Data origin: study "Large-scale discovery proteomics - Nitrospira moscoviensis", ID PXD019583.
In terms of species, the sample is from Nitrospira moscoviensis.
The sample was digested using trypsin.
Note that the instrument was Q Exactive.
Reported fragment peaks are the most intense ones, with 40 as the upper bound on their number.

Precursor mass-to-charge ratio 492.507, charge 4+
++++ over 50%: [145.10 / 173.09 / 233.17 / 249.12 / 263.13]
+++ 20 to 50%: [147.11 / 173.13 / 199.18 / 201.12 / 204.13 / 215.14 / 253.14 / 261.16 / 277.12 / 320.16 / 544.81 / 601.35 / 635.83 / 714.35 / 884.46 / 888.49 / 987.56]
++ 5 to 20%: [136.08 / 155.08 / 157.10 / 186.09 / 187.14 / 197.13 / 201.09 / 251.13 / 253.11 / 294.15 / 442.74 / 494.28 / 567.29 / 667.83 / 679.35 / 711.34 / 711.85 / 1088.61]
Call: TAFLISPGSERIYHTM[+15.9949]K
ID confidence: highly likely
Matched intensity: 33%
Bonds covered: 6 of 16
Protein match: Aconitate hydratase A (acnA, A0A0K2G845)
Observed mass: 1965.999 Da
Fragment assignments: 147.11: y1; 294.15: y2; 667.83: y11(2+); 711.34: y12(2+); 173.09: b2; 320.16: b3; 277.12: y2-NH3; 635.83: y11-CH4SO(2+); 679.35: y12-CH4SO(2+); 155.08: b2-H2O; 145.10: a2; 136.08: imm. Y; 711.85: y12(2+) M+1